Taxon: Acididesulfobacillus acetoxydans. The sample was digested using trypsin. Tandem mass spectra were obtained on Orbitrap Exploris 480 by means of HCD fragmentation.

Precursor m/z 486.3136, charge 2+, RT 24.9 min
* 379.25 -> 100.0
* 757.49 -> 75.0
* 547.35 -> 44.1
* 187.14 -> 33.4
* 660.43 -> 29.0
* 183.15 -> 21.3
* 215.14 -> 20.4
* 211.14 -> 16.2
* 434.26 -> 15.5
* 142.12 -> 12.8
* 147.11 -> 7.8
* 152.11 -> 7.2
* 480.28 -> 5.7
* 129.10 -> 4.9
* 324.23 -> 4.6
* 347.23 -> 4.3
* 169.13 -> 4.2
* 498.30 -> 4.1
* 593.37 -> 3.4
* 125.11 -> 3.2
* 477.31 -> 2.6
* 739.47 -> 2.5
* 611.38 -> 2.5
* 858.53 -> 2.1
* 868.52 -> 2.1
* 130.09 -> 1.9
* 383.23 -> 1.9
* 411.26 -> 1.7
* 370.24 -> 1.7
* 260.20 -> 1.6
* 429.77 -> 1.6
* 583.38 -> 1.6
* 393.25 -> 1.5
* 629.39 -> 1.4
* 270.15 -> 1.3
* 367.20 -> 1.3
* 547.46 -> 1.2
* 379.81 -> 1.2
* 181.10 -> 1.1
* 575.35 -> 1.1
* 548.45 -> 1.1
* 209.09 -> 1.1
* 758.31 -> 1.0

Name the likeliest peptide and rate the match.
LTPLISSLK (secure)

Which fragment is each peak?
129.10 y1-H2O
130.09 y1-NH3
147.11 y1
183.15 int. PL-CO
187.14 a2
211.14 int. PL
215.14 b2
260.20 y2
324.23 int. PLI
347.23 y3
370.24 y7-H2O²⁺
379.25 y7²⁺
411.26 int. PLIS
429.77 y8²⁺
434.26 y4
477.31 parent-H2O²⁺
498.30 int. PLISS
547.35 y5
611.38 int. PLISSL
660.43 y6
739.47 y7-H2O
757.49 y7
858.53 y8

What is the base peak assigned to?
The ion at m/z 379.25 is y7²⁺, corresponding to the last 7 residues (PLISSLK), charge 2+.

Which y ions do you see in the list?
y1, y2, y3, y4, y5, y6, y7 and y8.

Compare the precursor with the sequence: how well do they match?
Theory gives m/z 486.3104; the error is then +6.5 ppm.